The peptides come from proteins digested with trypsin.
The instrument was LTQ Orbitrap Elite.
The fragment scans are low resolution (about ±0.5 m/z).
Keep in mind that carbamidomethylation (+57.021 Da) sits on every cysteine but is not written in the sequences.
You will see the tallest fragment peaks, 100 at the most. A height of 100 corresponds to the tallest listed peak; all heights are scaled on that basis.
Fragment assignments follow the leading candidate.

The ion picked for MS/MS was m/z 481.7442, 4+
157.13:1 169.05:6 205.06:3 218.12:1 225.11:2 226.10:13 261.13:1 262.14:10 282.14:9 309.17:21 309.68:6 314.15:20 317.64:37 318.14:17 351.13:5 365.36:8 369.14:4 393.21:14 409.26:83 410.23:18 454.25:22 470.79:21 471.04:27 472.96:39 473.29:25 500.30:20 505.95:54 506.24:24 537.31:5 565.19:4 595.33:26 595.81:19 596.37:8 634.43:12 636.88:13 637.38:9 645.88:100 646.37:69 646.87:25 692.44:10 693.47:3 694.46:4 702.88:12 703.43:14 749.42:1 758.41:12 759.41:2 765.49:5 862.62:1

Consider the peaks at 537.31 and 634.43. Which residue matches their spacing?
Observed difference: 97.12. Matching residue: proline (P). Residue mass: 97.05.

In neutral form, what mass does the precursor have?
1922.948 Da, i.e. (m/z − 1.00728) × 4.

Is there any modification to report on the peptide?
No modifications to list.

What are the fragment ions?
mz,ion
262.14,y2 +SR
409.26,y3 +F
205.06,y3 2+
537.31,y4 +Q
634.43,y5 +P
317.64,y5 2+
500.30,b4
595.33,b9 2+
645.88,b10 2+ +T
694.46,b11 2+ +P
636.88,b10-H2O 2+
505.95,b12 3+ or y8 2+
758.41,b12 2+ or b6-H2O
410.23,y3 M+1

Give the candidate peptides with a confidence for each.
RMPDYIHYITPQFSR
Estimated confidence: 99%
Close rivals: nothing close

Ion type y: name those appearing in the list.
y2, y3, y4 and y5.

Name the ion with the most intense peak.
That's b10 2+ at m/z 645.88, in other words the first 10 residues (RMPDYIHYIT), charge 2+.